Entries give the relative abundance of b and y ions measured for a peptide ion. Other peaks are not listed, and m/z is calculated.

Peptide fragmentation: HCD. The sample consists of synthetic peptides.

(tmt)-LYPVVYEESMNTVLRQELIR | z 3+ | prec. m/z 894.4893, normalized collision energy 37
175.119: 636 "y1", 288.203: 71 "y2", 343.254: 999 "b1", 401.287: 172 "y3", 407.748: 30 "y6^2",
506.318: 717 "b2", 530.330: 40 "y4", 564.348: 40 "y9^2", 603.370: 61 "b3", 658.388: 131 "y5",
702.439: 363 "b4", 730.406: 202 "y12^2", 794.927: 141 "y13^2", 801.507: 464 "b5", 859.449: 40 "y14^2",
940.980: 101 "y15^2", 964.570: 111 "b6", 990.515: 91 "y16^2", 1088.575: 464 "y18^2", 1093.613: 71 "b7",
1141.090: 50 "b17^2", 1170.107: 222 "y19^2", 1197.632: 50 "b18^2", 1222.656: 40 "b8", 1254.174: 50 "b19^2"

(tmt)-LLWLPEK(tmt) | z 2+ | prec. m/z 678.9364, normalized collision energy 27
343.254: 400 "b1", 456.338: 599 "b2", 602.371: 999 "y3", 642.418: 400 "b3", 715.455: 200 "y4",
755.502: 400 "b4"

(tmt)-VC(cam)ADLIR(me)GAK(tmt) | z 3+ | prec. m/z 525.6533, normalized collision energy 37
329.239: 90 "b1", 337.729: 20 "y4^2", 376.276: 110 "y1", 394.271: 10 "y5^2", 447.313: 90 "y2",
450.813: 999 "y6^2", 489.269: 70 "b2", 504.334: 579 "y3", 508.327: 30 "y7^2", 536.313: 50 "b7^2",
543.845: 40 "y8^2", 560.306: 50 "b3", 564.823: 10 "b8^2", 600.342: 10 "b9^2", 623.861: 260 "y9^2",
675.333: 779 "b4", 788.417: 280 "b5", 901.501: 100 "b6"

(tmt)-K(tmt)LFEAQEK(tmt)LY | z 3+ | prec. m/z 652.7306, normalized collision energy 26
182.081: 53 "y1", 294.218: 105 "b1^2", 295.165: 79 "y2", 350.760: 184 "b2^2", 424.294: 447 "b3^2",
488.815: 999 "b4^2", 524.334: 500 "b5^2", 588.363: 605 "b6^2", 781.466: 316 "y4", 831.513: 79 "b8^2",
909.524: 210 "y5", 976.623: 79 "b4", 980.561: 421 "y6", 1047.660: 53 "b5", 1109.604: 237 "y7",
1256.672: 79 "y8", 1369.756: 53 "y9"

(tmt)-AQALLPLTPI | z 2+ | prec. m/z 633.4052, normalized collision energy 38
132.102: 10 "y1", 229.155: 999 "y2", 301.207: 30 "b1", 330.202: 70 "y3", 429.266: 90 "b2",
500.303: 290 "b3", 540.339: 10 "y5", 613.387: 749 "b4", 726.471: 869 "b5", 823.524: 30 "b6",
936.608: 100 "b7", 1037.656: 40 "b8"

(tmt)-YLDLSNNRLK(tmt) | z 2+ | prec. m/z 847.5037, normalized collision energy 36
376.276: 755 "y1", 393.234: 457 "b1", 489.360: 234 "y2", 506.318: 149 "b2", 537.335: 701 "y7^2",
594.849: 85 "y8^2", 603.327: 74 "b8^2", 621.345: 999 "b3", 651.391: 74 "y9^2", 659.869: 128 "b9^2",
821.461: 96 "b5", 1049.547: 74 "b7", 1073.663: 872 "y7", 1188.690: 298 "y8", 1301.774: 266 "y9",
1318.732: 159 "b9"

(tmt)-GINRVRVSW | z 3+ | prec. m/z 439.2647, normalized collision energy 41
205.097: 899 "y1", 287.192: 966 "b1", 292.129: 383 "y2", 335.714: 949 "b4^2", 385.248: 266 "b5^2",
400.276: 999 "b2", 514.319: 566 "b3", 547.299: 383 "y4", 556.349: 200 "b8^2", 646.367: 533 "y5",
769.488: 150 "b5"